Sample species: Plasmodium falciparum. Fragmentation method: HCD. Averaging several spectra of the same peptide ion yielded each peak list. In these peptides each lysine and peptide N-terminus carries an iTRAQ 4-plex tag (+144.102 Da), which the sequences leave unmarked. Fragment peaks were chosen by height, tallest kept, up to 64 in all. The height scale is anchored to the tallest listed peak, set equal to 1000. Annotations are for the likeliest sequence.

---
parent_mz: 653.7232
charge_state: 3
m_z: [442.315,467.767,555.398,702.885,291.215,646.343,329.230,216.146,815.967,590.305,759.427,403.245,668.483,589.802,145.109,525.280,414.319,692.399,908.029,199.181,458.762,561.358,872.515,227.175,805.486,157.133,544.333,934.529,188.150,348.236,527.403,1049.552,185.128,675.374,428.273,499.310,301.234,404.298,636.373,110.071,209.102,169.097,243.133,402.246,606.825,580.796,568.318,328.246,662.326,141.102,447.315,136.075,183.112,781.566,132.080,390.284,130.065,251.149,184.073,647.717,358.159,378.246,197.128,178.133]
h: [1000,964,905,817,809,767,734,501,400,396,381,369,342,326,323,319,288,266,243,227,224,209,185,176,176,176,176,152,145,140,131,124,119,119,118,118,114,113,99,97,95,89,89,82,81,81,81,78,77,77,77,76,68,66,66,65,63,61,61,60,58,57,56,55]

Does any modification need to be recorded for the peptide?
The answer is no.

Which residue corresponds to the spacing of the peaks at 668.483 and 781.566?
The residue mass of leucine or isoleucine (L/I) is 113.084, which matches the gap of 113.083.

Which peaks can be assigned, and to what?
291.215 = y1 +K | 447.315 = y2 +R | 561.358 = y3 +N | 692.399 = y4 +M | 805.486 = y5 +L | 403.245 = y5 2+ | 934.529 = y6 +E | 467.767 = y6 2+ | 1049.552 = y7 +D | 525.280 = y7 2+ | 589.802 = y8 2+ +E | 646.343 = y9 2+ +I | 702.885 = y10 2+ +I | 759.427 = y11 2+ +I | 815.967 = y12 2+ +L | 872.515 = y13 2+ +I | 216.146 = b1 +A | 329.230 = b2 +I | 442.315 = b3 +L | 555.398 = b4 +I | 668.483 = b5 +I | 781.566 = b6 +I | 544.333 = y3-NH3 | 675.374 = y4-NH3 | 458.762 = y6-H2O 2+ | 580.796 = y8-H2O 2+ | 188.150 = a1 | 301.234 = a2 | 414.319 = a3 | 527.403 = a4 | 647.717 = parent-H2O 3+ | 199.181 = int. IL-CO | 227.175 = int. IL | 243.133 = int. IE | 358.159 = int. IED | 145.109 = cleaved tag | 590.305 = y8 2+ iso1

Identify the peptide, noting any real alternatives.
AILIIIEDELMNRK, firm, 99%

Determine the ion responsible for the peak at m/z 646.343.
The peak at m/z 646.343 belongs to y9 2+, i.e. the last 9 residues (IEDELMNRK), charge 2+.